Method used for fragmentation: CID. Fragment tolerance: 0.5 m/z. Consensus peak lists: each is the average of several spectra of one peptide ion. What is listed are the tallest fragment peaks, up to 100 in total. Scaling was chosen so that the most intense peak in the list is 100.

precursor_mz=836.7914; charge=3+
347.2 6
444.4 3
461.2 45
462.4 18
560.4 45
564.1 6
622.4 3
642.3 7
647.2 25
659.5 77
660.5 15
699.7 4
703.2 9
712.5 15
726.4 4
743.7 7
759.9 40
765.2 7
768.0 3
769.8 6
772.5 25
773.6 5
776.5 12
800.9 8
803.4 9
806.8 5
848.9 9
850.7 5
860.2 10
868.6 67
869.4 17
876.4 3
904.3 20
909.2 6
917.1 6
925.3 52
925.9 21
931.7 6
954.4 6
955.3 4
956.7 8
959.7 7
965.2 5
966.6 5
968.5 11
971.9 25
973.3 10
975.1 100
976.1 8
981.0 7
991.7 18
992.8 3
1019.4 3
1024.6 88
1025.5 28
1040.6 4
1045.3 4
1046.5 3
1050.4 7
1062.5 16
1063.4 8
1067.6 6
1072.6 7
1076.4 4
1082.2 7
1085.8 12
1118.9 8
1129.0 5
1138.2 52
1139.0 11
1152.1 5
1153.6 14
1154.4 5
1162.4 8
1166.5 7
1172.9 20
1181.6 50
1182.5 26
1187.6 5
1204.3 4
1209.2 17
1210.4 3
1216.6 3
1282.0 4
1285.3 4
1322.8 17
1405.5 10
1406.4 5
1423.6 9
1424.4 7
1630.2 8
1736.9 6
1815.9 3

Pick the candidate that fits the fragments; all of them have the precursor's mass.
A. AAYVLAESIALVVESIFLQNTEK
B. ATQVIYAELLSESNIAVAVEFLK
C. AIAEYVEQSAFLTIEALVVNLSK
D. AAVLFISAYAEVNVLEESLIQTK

Answer: C (AIAEYVEQSAFLTIEALVVNLSK). b and y ions matched: 3 for A, 5 for B, 20 for C and 3 for D.

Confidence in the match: 99%
Matched peaks:
- 975.1: b18 2+
- 1024.6: b19 2+
- 659.5: y6
- 868.6: b16 2+
- 925.3: b17 2+
- 1138.2: b21 2+
- 1181.6: b22 2+
- 560.4: y5
- 461.2: y4
- 759.9: y14 2+ or b14-H2O 2+
- 647.2: b6
- 772.5: y7
- 1172.9: b22-H2O 2+
- 904.3: b8
- 991.7: b9
- 462.4: y4 isotope
- 1322.8: b12
- 1062.5: b10 or y19 2+
- 660.5: y6 isotope
- 712.5: b13 2+
- 1153.6: y21-H2O 2+
- 1085.8: y10
- 776.5: b7
- 860.2: b16-H2O 2+
- 803.4: y15 2+
- 1423.6: b13
- 1162.4: y21 2+
- 981.0: y18 2+
- 1072.6: b20-H2O 2+
- 1424.4: b13 isotope
- 1067.6: y10-H2O
- 931.7: y17 2+
- 1736.9: b16
- 347.2: y3
- 773.6: y7 isotope
- 876.4: a8
- 992.8: b9 isotope